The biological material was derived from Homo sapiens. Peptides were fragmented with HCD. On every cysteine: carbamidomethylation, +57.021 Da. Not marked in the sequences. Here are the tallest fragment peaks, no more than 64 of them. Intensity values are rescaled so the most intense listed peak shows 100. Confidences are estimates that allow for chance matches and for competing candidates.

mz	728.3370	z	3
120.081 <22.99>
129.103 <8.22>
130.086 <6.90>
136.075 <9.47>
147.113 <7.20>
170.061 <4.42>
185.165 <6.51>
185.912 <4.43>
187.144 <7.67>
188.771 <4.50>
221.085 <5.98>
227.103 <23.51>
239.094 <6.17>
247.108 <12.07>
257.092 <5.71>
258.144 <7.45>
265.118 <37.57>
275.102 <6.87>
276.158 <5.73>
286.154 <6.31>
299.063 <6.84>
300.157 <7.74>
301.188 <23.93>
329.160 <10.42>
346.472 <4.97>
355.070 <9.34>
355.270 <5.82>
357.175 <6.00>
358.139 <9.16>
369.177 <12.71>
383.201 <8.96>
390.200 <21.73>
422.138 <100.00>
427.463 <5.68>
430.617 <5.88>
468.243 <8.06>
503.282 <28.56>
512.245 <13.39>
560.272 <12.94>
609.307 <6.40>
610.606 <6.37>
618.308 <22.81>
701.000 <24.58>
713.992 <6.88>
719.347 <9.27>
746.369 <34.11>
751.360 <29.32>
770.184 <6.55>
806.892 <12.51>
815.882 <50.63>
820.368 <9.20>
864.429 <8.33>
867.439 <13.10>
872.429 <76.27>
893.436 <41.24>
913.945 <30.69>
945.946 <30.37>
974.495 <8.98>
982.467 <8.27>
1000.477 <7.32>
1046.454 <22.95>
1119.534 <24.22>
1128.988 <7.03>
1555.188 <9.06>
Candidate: EYM[+15.9949]IERPEPEFQDLNEK 0.99
Mods: oxidation on M3
Molecular formula: C95H143N23O34S
Monoisotopic mass: 2181.9889 Da
Backbone bonds with an ion: 12 of 16
Species: Homo sapiens
Order taken from the database: E1-Y2, R6-E8, P9-E10
What each peak is: 120.081: immonium F, 129.103: y1-H2O, 130.086: y1-NH3, 136.075: immonium Y, 147.113: y1, 227.103: int PE, 258.144: y2-H2O, 265.118: a2, 275.102: b2-H2O, 276.158: y2, 357.175: int QDL, 383.201: int ERP, 390.200: y3, 422.138: b3-H2O, 503.282: y4, 512.245: int ERPE, 560.272: y9++, 618.308: y5, 746.369: y6, 751.360: y12++, 806.892: y13-H2O++, 815.882: y13++, 820.368: b6-H2O, 872.429: y14++, 893.436: y7, 913.945: y15-CH4SO++, 945.946: y15++, 1000.477: b8-CH4SO, 1046.454: b8-H2O, 1119.534: y9